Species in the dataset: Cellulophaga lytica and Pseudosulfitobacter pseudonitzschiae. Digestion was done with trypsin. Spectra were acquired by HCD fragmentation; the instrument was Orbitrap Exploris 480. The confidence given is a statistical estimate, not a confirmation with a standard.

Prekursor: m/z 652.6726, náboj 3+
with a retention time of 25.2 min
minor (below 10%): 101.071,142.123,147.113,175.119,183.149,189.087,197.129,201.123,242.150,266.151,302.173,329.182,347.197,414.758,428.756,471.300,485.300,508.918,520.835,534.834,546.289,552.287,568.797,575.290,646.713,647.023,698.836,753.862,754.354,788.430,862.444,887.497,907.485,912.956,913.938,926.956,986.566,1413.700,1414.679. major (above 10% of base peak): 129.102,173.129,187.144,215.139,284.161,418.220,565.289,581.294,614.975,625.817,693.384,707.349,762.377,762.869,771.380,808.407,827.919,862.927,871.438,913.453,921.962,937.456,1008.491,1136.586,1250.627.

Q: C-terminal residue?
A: That is arginine (R).

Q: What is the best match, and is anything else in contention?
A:
1. ITSIQYNKAEDKFGWR (prob. 99%)

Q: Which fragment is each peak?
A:
101.071 → immonium Q
173.129 → internal SI-CO
175.119 → y1+
187.144 → a2+
189.087 → internal TS
197.129 → b2-H2O+
201.123 → internal SI
215.139 → b2+
242.150 → internal IQ
284.161 → b3-H2O+
302.173 → b3+
329.182 → internal SIQ
347.197 → y5++
418.220 → y3+
552.287 → y13+++
565.289 → y4+
568.797 → y9++
581.294 → y14+++
614.975 → y15+++
625.817 → y10++
693.384 → y5+
698.836 → y11-NH3++
707.349 → y11++
762.377 → y12-H2O++
762.869 → y12-NH3++
771.380 → y12++
808.407 → y6+
827.919 → y13++
862.927 → y14-NH3++
871.438 → y14++
912.956 → y15-H2O++
913.453 → y15-NH3++
921.962 → y15++
937.456 → y7+
1008.491 → y8+
1136.586 → y9+
1250.627 → y10+
1413.700 → y11+